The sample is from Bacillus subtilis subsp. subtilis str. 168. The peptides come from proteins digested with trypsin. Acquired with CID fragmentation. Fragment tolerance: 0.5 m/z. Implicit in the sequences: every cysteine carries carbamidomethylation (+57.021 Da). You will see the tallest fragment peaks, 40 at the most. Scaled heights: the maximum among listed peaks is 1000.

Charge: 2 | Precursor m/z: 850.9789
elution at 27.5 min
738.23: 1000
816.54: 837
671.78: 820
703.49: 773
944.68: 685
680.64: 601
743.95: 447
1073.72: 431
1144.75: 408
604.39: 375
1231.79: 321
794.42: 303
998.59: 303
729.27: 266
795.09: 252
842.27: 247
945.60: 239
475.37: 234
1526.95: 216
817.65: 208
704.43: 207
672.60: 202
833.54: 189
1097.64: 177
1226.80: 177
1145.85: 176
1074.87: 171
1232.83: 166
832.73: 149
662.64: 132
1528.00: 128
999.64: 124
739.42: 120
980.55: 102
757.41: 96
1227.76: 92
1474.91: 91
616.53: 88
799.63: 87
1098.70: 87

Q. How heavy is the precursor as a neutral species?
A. In daltons, 1699.943, from (m/z − 1.00728) × 2.

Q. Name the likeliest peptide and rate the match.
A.
#1 ILDQSAEKIVETAKR, probability 99%

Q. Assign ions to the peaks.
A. [(475.37, "y4"), (604.39, "y5"), (616.53, "y11²⁺"), (680.64, "y12²⁺"), (703.49, "y6"), (704.43, "y6 iso1"), (738.23, "y13²⁺"), (757.41, "b7"), (794.42, "y14²⁺"), (799.63, "y7-NH3"), (816.54, "y7"), (817.65, "y7 iso1"), (842.27, "prec-H2O²⁺"), (944.68, "y8"), (945.60, "y8 iso1"), (980.55, "b9-H2O"), (998.59, "b9"), (999.64, "b9 iso1"), (1073.72, "y9"), (1074.87, "y9 iso1"), (1097.64, "b10"), (1098.70, "b10 iso1"), (1144.75, "y10"), (1145.85, "y10 iso1"), (1226.80, "b11"), (1227.76, "b11 iso1"), (1231.79, "y11"), (1232.83, "y11 iso1"), (1474.91, "y13"), (1526.95, "b14"), (1528.00, "b14 iso1")]

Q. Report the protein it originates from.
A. Small ribosomal subunit protein uS10 (rpsJ, P21471), residues 17 to 31.